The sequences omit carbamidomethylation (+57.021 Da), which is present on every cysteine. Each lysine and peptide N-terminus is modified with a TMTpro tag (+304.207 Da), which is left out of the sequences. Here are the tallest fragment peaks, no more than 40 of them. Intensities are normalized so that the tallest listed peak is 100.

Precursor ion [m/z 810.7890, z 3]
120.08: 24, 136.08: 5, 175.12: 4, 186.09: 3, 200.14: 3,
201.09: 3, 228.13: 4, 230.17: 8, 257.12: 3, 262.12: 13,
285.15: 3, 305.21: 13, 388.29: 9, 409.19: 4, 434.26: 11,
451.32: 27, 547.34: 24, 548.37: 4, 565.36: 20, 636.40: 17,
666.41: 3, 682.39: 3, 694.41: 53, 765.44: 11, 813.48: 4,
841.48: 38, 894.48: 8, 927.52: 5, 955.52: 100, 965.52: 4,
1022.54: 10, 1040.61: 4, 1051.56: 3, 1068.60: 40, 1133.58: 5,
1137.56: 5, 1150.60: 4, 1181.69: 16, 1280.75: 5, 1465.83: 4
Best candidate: EIFFNILVQGAEEANK - 99%
PTMs: only the fixed ones; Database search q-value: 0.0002
Annotation:
y1	451.32
y2	565.36
y3	636.40
y4	765.44
y5	894.48
y6	965.52
y7	1022.54
y8	1150.60
b1	434.26
b2	547.34
b3	694.41
b4	841.48
b5	955.52
b6	1068.60
b7	1181.69
b8	1280.75
b10	1465.83
y8-NH3	1133.58
a3	666.41
a4	813.48
a5	927.52
a6	1040.61
internal QG	186.09
internal NI-CO	200.14
internal AE	201.09
internal NI	228.13
internal QGA	257.12
internal FN	262.12
internal VQG	285.15
internal FFN	409.19
Imm-F	120.08
tag ion	305.21

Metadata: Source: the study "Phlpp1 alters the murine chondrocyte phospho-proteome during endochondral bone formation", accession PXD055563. Origin (species): Mus musculus. Sample details: material: chondrocytes; extract: total protein (unenriched); fraction: 03. Enzyme: trypsin. Source instrument: Orbitrap Fusion Lumos.